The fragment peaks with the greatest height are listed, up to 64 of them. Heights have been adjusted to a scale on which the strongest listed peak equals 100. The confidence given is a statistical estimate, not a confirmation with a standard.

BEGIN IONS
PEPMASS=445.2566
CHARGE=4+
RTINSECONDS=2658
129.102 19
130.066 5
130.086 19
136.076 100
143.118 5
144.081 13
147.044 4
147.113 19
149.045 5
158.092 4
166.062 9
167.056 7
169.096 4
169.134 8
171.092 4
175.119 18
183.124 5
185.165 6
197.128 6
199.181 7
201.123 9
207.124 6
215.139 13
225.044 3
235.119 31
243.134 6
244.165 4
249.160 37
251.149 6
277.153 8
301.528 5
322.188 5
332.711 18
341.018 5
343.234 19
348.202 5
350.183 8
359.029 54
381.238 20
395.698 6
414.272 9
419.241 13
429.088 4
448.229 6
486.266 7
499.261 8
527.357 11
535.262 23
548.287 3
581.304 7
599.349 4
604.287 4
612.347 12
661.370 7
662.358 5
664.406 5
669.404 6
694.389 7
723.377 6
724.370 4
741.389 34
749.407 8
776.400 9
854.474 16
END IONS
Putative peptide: YLELLNRDPHLAPVK
Conf.: 99%
Other contenders: n/a
Mods: none; Precursor error: +4.9 ppm; Share of listed intensity explained: 41%; Taxon: Streptomyces peucetius; Neutral mass: 1776.997 Da
Fragment matches: y1-H2O (129.102), y1-NH3 (130.086), immonium Y (136.076), y1 (147.113), a2 (249.160), b2 (277.153), internal HLA (322.188), y6^2+ (332.711), y3 (343.234), internal PHL (348.202), y7^2+ (381.238), y4 (414.272), internal PHLA (419.241), internal LNRD (499.261), y5 (527.357)

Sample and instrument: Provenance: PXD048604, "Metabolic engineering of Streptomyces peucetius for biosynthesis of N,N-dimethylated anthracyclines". Taxonomy: Streptomyces peucetius subsp. caesius. Proteolysis was carried out with trypsin. Setup: Q Exactive HF, HCD.